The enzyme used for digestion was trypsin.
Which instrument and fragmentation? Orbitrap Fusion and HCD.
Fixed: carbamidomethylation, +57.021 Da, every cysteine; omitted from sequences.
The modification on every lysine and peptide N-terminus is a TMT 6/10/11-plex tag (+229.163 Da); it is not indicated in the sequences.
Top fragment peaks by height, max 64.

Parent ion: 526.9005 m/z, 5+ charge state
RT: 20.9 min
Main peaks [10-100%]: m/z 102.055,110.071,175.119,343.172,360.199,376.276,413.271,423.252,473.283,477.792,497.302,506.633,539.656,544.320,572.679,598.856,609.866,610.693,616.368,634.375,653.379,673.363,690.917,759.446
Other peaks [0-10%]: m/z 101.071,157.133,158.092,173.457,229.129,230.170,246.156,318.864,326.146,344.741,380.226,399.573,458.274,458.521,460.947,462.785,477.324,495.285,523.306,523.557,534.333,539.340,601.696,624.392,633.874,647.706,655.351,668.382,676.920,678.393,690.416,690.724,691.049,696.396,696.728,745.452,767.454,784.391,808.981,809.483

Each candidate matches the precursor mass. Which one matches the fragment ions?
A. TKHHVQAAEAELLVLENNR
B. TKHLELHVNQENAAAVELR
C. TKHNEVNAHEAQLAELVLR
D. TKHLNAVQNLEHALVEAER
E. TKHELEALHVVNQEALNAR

Best fit: E

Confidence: confident, 99%
Fragment ions: imm. Q = 101.071; imm. E = 102.055; imm. H = 110.071; y1-NH3 = 158.092; y1 = 175.119; y2-NH3 = 229.129; intact tag = 230.170; y2 = 246.156; b4+++ = 318.864; y3-NH3 = 343.172; b2++ = 344.741; y3 = 360.199; b6+++ = 399.573; b3++ = 413.271; b7+++ = 423.252; b8+++ = 460.947; y4 = 473.283; b4++ = 477.792; b9+++ = 506.633; b5++ = 534.333; b10+++ = 539.656; y5 = 544.320; b11+++ = 572.679; b6++ = 598.856; b12+++ = 610.693; b7++ = 634.375; b13+++ = 653.379; y6-H2O = 655.351; y6 = 673.363; b8++ = 690.917; b14+++ = 696.396; b14+++ 13C = 696.728; b9++ = 759.446; y7-NH3 = 784.391; b10++ = 808.981; b10++ 13C = 809.483